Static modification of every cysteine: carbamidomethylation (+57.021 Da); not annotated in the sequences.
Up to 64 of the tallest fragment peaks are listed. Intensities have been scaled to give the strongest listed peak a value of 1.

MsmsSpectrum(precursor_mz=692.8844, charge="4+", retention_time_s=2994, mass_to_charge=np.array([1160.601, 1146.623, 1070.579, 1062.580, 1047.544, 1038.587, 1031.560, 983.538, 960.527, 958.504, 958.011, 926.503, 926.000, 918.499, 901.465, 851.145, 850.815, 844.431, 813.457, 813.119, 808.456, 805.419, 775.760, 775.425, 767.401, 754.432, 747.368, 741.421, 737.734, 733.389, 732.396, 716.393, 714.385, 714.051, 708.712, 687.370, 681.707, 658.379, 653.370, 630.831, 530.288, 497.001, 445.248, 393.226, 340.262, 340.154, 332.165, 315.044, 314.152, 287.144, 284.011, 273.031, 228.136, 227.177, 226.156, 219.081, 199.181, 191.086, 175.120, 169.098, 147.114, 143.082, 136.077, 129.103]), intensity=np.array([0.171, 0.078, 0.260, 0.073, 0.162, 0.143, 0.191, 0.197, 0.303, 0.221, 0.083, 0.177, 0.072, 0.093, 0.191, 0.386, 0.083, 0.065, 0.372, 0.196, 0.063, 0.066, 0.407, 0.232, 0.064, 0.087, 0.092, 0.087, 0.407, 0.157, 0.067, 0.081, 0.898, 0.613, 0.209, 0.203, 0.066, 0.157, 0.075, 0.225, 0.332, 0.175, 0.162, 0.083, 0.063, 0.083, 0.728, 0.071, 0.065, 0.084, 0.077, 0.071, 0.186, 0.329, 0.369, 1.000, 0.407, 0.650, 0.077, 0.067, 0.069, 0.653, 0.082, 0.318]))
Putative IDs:
1. SMLLLAPKLNEANLNVELM[Oxidation]KHFAR - 0.99
Modifications: oxidation on M19; Molecular formula: C123H206N34O34S2; Precursor error: +7.5 ppm; Share of listed intensity explained: 68%; Bond coverage: 19 of 23; Source protein: N-terminal kinase-like protein (SCYL1, Q96KG9); Position in protein: 411-434; Measured neutral mass: 2767.508 Da; Order taken from the database: S1-M2, E11-N13, F22-A23
Fragment matches: y1 175.120, y3 393.226, y4 530.288, y5 658.379, y6 805.419, y7 918.499, y8 1047.544, y9 1146.623, y10++ 630.831, y11++ 687.370, y14++ 844.431, y15++ 901.465, y16++ 958.011, y17+++ 681.707, y18++ 1070.579, y18+++ 714.051, y19+++ 737.734, y20+++ 775.425, y21+++ 813.119, y22+++ 850.815, b2 219.081, b3 332.165, b4 445.248, b17++ 926.000, y6-CH4SO 741.421, b3-H2O 314.152, a2 191.086, AP internal 169.098, LL-CO internal 199.181, PK internal 226.156, LL internal 227.177, LN internal 228.136, LLL internal 340.262, y18+++ 13C 714.385, y20+++ 13C 775.760, y21+++ 13C 813.457

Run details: Biological source: Homo sapiens. Proteins were proteolysed with trypsin. The technique used to fragment the peptides was HCD.